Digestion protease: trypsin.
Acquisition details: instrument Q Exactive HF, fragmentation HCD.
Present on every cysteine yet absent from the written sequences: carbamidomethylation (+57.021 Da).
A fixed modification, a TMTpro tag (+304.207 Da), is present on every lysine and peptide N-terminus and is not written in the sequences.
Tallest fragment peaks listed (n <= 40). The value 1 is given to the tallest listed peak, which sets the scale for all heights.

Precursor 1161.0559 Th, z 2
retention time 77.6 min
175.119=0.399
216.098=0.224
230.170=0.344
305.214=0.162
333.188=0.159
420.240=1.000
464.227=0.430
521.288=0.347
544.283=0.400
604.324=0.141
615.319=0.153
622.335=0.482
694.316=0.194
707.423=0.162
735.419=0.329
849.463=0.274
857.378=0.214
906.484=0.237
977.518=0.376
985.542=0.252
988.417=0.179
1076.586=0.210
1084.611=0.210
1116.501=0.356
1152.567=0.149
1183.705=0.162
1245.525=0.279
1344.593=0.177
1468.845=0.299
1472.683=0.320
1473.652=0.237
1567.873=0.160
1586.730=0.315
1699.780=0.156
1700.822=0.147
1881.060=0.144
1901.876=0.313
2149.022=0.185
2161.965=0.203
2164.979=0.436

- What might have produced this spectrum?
  DTTLNGAVEQMYTEMASR, probability 99%

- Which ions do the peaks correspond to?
  y1 = 175.12, cleaved tag = 305.21, y3 = 333.19, b1 = 420.24, y4 = 464.23, b2 = 521.29, b3-H2O = 604.32, b3 = 622.34, y6 = 694.32, a4 = 707.42, b4 = 735.42, b5 = 849.46, y7 = 857.38, b6 = 906.48, b7 = 977.52, y8 = 988.42, b8 = 1076.59, y10 = 1245.53, y11 = 1344.59, y15 = 1699.78, y17 = 1901.88